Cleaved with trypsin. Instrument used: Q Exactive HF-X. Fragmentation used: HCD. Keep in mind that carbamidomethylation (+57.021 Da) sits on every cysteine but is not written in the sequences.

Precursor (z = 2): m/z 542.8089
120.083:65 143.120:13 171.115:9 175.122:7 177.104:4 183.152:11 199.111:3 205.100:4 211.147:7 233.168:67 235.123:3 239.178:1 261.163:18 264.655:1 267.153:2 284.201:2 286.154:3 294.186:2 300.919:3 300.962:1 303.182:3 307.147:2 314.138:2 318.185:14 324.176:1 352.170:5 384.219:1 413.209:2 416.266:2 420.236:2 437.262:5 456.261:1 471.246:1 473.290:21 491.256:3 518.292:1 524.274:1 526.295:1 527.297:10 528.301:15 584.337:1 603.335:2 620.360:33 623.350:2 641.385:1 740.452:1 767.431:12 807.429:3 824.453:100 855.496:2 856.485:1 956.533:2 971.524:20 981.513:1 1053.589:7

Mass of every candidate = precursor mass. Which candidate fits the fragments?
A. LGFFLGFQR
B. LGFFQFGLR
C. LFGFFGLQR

Option C. Count of matched b and y ions: 8 for A, 7 for B and 11 for C.

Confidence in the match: 99%
Assignments:
* 120.083 = F immonium
* 143.120 = GL-CO internal
* 171.115 = GL internal
* 175.122 = y1+
* 177.104 = FG-CO internal
* 205.100 = FG internal
* 233.168 = a2+
* 261.163 = b2+
* 286.154 = y2-NH3+
* 303.182 = y2+
* 318.185 = b3+
* 352.170 = FGF internal
* 384.219 = y6++
* 416.266 = y3+
* 456.261 = y4-NH3+
* 473.290 = y4+
* 603.335 = y5-NH3+
* 620.360 = y5+
* 767.431 = y6+
* 807.429 = y7-NH3+
* 824.453 = y7+
* 971.524 = y8+